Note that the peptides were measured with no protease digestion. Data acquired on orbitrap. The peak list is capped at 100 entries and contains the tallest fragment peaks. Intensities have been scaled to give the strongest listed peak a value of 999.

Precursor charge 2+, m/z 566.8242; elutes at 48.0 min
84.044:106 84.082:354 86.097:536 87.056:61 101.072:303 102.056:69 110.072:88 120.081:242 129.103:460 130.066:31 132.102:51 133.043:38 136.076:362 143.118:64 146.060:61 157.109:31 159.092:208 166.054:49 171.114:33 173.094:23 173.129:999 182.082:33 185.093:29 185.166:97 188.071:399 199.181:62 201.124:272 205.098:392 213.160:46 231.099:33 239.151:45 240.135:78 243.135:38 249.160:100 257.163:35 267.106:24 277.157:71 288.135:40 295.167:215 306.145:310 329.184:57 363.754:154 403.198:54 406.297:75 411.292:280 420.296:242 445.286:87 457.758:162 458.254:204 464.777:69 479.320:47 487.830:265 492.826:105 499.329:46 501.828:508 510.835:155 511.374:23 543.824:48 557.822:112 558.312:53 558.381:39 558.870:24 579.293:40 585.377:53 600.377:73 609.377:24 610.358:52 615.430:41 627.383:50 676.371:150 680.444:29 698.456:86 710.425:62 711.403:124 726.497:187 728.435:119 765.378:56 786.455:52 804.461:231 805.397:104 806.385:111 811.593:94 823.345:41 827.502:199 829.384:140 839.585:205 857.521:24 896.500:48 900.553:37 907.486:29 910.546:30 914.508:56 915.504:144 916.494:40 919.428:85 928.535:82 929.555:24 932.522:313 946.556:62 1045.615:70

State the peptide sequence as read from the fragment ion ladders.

With a charge of 2+, the precursor at m/z 566.8242 amounts to 1131.634 Da as a neutral molecule.

y series (read from the C-terminus; start 19.018, water plus a proton):
y1 205.098: +186.080 = W
y2 306.145: +101.047 = T
y? 676.371: +370.226 = a gap of unknown composition
y? 804.461: +128.090 = K
y? 932.522: +128.061 = Q
y? 1045.615: +113.093 = L/I
The gap from the last y ion to the whole peptide (MH+) is 87.03, which corresponds to S

With a proton (1.007) as the starting point, the b ladder from the N-terminus reads:
b2 201.124: +200.117 = a gap consistent with L/I + S, or T + V
b3 329.184: +128.060 = Q
b5 585.377: +256.193 = a gap consistent with K + K
b6 698.456: +113.079 = L/I
b7 827.502: +129.046 = E
b8 928.535: +101.033 = T
Beyond the last b ion, up to the whole peptide (MH+, less water): 186.10 = W

Between the cleavages of b 585.377 and y 676.371, by the precursor mass: 128.10 = K

SLQKKLETW matches; calculated mass 1131.629 Da. Note that the steps do not separate L from I.

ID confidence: very high
Assigned peaks:
* 84.044 = Imm-E-H2O
* 84.082 = Imm-K-NH3
* 86.097 = Imm-L/I
* 101.072 = Imm-Q
* 102.056 = Imm-E
* 159.092 = Imm-W
* 173.129 = a(2)
* 201.124 = b(2)
* 205.098 = y(1)
* 288.135 = y(2)-H2O
* 306.145 = y(2)
* 329.184 = b(3)
* 457.758 = y(7)-H2O++
* 458.254 = y(7)-NH3++
* 464.777 = b(8)++
* 499.329 = int KKLE
* 557.822 = precursor-H2O++
* 558.312 = precursor-NH3++
* 585.377 = b(5)
* 676.371 = y(5)
* 680.444 = b(6)-H2O
* 698.456 = b(6)
* 786.455 = y(6)-H2O
* 804.461 = y(6)
* 827.502 = b(7)
* 900.553 = a(8)
* 910.546 = b(8)-H2O
* 914.508 = y(7)-H2O
* 915.504 = y(7)-NH3
* 928.535 = b(8)
* 932.522 = y(7)
* 1045.615 = y(8)